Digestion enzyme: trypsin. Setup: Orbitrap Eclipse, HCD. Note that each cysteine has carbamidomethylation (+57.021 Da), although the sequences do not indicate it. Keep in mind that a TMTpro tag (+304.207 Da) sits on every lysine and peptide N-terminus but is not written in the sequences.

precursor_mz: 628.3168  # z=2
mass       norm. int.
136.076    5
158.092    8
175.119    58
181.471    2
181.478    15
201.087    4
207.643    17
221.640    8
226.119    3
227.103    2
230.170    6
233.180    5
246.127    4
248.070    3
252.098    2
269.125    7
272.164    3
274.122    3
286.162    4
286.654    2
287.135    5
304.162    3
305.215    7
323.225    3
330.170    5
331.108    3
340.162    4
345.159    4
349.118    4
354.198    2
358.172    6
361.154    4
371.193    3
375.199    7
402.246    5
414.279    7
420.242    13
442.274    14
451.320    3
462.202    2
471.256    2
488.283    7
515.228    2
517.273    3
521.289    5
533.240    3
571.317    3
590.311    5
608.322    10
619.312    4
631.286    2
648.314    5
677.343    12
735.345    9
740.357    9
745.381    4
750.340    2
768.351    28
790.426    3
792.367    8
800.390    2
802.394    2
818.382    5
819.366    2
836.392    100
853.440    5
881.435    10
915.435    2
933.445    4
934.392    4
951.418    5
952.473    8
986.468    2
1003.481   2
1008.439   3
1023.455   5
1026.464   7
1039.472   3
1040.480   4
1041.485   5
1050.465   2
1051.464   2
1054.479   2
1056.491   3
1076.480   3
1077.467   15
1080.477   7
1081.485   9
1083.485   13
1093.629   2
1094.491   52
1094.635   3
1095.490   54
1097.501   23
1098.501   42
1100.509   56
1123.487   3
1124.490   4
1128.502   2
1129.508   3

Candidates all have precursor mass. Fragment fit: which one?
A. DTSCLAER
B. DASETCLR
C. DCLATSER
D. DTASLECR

Choose A, DTSCLAER.

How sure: near certain, 99%
Peak labels:
| m/z | ion |
|---|---|
| 175.12 | y1 |
| 304.16 | y2 |
| 375.20 | y3 |
| 488.28 | y4 |
| 648.31 | y5 |
| 735.35 | y6 |
| 836.39 | y7 |
| 420.24 | b1 |
| 521.29 | b2 |
| 608.32 | b3 |
| 768.35 | b4 |
| 881.44 | b5 |
| 952.47 | b6 |
| 158.09 | y1-NH3 |
| 287.14 | y2-NH3 |
| 358.17 | y3-NH3 |
| 471.26 | y4-NH3 |
| 631.29 | y5-NH3 |
| 818.38 | y7-H2O |
| 819.37 | y7-NH3 |
| 590.31 | b3-H2O |
| 750.34 | b4-H2O |
| 740.36 | a4 |
| 853.44 | a5 |
| 619.31 | p-H2O++ |
| 331.11 | int TSC-H2O |
| 345.16 | int CLA |
| 349.12 | int TSC |
| 361.15 | int SCL |
| 462.20 | int TSCL |
| 305.22 | whole tag |